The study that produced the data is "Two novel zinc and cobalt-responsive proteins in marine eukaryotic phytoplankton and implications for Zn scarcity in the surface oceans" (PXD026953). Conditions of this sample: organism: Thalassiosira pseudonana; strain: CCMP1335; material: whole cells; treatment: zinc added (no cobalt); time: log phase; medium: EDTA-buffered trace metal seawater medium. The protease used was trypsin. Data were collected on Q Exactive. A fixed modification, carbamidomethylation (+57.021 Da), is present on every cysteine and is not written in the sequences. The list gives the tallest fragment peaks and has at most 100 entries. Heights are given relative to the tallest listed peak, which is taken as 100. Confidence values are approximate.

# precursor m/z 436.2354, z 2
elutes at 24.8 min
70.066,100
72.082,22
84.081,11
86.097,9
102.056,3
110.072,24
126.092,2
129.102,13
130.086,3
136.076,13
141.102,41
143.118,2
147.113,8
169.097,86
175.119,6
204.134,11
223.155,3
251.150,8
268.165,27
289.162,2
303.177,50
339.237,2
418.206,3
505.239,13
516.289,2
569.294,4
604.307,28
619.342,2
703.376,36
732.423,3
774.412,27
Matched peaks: 175.119 -> y1 +R, 303.177 -> y2 +Q, 418.206 -> y3 +D, 505.239 -> y4 +S, 604.307 -> y5 +V, 703.376 -> y6 +V, 774.412 -> y7 +A, 169.097 -> b2 +PA, 268.165 -> b3 +V, 569.294 -> b6 +VSD, 141.102 -> a2, 70.066 -> immonium P, 72.082 -> immonium V
Top hit: PAVVSDQR 0.99
Modifications: none | Calculated mass: 870.4559 Da | Matched intensity: 79% | Cleavages seen: 7 of 7 | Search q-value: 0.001 | Order taken from the database: none